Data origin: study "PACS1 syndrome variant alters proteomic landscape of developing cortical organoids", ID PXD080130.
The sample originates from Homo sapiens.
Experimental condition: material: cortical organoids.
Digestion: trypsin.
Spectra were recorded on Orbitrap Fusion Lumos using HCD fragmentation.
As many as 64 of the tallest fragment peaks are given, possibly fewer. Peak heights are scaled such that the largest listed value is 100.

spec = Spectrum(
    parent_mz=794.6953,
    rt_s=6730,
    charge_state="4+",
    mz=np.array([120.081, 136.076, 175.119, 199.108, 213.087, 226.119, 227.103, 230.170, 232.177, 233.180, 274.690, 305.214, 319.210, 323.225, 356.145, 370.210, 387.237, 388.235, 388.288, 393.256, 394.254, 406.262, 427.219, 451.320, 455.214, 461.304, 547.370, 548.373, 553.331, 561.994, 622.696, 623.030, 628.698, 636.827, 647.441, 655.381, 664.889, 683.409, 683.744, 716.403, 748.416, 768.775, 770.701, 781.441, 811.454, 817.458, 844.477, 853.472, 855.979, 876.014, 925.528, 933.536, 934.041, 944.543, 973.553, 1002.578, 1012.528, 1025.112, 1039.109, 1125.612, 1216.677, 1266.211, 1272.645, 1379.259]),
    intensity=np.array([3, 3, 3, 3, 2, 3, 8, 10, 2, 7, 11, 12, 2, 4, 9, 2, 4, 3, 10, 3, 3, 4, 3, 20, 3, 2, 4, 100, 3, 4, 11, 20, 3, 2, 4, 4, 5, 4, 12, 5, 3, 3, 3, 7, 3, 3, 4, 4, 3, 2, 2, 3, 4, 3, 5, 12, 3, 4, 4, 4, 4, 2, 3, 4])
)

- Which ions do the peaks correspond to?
  451.320 y1+ +K[+304.2071]; 548.373 y2+ +P; 274.690 y2++; 647.441 y3+ +V; 1002.578 y6+ +PEE; 406.262 b1+ +[+304.2071]-T; 553.331 b2+ +F; 781.441 b4+ +LD; 664.889 b6++ +K[+304.2071]D; 561.994 b9+++ +AQR; 933.536 b11-H3PO4++; 199.108 int PE-CO; 227.103 int PE; 356.145 int PEE; 455.214 int PEEV; 120.081 imm F; 305.214 whole tag; 934.041 b11-H3PO4++ isotope

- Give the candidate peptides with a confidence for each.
  [+304.2071]-TFLDK[+304.2071]DAQRLS[+79.9663]PIPEEVPK[+304.2071]
Posterior probability: 99%
Not ruled out: none in contention